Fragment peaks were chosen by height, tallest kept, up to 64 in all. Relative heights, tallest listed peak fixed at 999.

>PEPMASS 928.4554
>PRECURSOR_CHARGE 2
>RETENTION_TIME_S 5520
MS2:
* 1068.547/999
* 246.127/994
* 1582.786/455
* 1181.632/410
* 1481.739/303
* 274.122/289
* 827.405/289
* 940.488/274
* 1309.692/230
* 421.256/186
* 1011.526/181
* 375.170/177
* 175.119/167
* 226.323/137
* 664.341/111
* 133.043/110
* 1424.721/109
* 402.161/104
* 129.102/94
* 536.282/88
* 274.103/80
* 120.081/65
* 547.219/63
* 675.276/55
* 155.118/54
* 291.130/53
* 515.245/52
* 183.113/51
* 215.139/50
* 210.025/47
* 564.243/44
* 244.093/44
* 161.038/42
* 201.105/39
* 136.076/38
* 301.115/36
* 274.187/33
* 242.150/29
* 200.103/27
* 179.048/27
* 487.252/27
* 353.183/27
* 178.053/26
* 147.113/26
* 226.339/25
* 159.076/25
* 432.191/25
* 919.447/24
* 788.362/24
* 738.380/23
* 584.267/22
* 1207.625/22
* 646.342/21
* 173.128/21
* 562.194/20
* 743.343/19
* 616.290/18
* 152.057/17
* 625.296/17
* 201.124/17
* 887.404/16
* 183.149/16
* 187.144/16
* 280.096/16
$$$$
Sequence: C[Carbamidomethyl]ITGDQLGALYQDFVR
How sure: 0.99
Not ruled out: -
PTMs: carbamidomethylation on C1 | Chemical formula: C81H126N22O26S | Precursor error: +1.5 ppm | Explained intensity: 85% | Protein: Gamma-enolase (Eno2, P07323) | Residues whose order the peaks leave open: C1-I2
Assigned peaks:
ion	m/z
y_1 +R	175.119
y_2 +V	274.187
y_3 +F	421.256
y_4 +D	536.282
y_5 +Q	664.341
y_6 +Y	827.405
y_7 +L	940.488
y_8 +A	1011.526
y_9 +G	1068.547
y_10 +L	1181.632
y_11 +Q	1309.692
y_12 +D	1424.721
y_13 +G	1481.739
y_14 +T	1582.786
b_2 +C[Carbamidomethyl]I	274.122
b_3 +T	375.170
b_4 +G	432.191
b_5 +D	547.219
b_6 +Q	675.276
b_7 +L	788.362
a_1	133.043
a_2	246.127
parent-H2O^2+	919.447
internal TG	159.076
internal IT-CO	187.144
internal IT	215.139
internal QL	242.150
internal DQ	244.093
internal TGD	274.103
internal GDQ	301.115
internal TGDQ	402.161
imm. F	120.081
imm. Y	136.076

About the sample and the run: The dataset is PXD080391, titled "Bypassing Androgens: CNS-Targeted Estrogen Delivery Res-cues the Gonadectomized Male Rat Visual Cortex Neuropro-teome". Taxon: Rattus norvegicus. Digestion was done with trypsin. Which instrument? Orbitrap Exploris 480.